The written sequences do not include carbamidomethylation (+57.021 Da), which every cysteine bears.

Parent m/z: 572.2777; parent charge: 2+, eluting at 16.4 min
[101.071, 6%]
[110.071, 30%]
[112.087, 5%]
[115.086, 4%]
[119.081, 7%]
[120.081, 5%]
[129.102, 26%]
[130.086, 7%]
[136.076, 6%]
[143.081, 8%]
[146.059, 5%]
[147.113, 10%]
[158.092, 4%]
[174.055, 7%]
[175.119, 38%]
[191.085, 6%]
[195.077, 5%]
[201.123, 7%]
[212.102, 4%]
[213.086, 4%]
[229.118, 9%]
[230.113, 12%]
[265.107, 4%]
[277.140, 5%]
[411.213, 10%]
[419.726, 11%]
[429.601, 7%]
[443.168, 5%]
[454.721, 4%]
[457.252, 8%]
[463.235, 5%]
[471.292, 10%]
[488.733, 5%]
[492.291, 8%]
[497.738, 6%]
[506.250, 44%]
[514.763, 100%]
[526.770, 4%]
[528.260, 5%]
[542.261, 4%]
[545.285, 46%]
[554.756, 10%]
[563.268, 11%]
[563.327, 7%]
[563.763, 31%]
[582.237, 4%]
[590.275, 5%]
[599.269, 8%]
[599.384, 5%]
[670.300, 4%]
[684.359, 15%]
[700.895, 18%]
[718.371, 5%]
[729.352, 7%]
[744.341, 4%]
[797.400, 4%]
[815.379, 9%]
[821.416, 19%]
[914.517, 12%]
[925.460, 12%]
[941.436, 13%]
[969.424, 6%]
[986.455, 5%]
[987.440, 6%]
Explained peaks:
y1 +R	175.119
y4 +PCL	545.285
y6(2+) +HR	419.726
y7(2+) +W[Trp->Kynurenin]	514.763
b3 +DW[Trp->Kynurenin]H	443.168
b4 +R	599.269
y1-NH3	158.092
y4-NH3	528.260
y5-NH3	684.359
y6-NH3	821.416
y6-NH3(2+)	411.213
y7-NH3(2+)	506.250
b4-NH3	582.237
parent-H2O(2+)	563.268
parent-NH3(2+)	563.763
H immonium	110.071
R-NH3 immonium	112.087
Sequences that fit:
* DW[Trp->Kynurenin]HRPCLR, probability 90%
PTMs: oxidation to kynurenine on W2
Formula: C48H74N18O13S
Explained intensity: 53%
Species: Homo sapiens
Order not shown by the fragments: P5-L7

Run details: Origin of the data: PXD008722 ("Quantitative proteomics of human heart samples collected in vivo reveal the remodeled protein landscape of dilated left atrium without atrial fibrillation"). The origin of the sample is Homo sapiens. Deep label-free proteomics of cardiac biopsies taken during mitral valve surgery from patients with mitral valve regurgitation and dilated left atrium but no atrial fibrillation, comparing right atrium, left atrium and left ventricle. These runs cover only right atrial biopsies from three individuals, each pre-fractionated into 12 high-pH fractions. Sample details: material: right atrium biopsy; clinical group: mitral valve regurgitation; fraction: 1. The proteins were cleaved with trypsin. MS2 spectra: HCD, acquired on Q Exactive.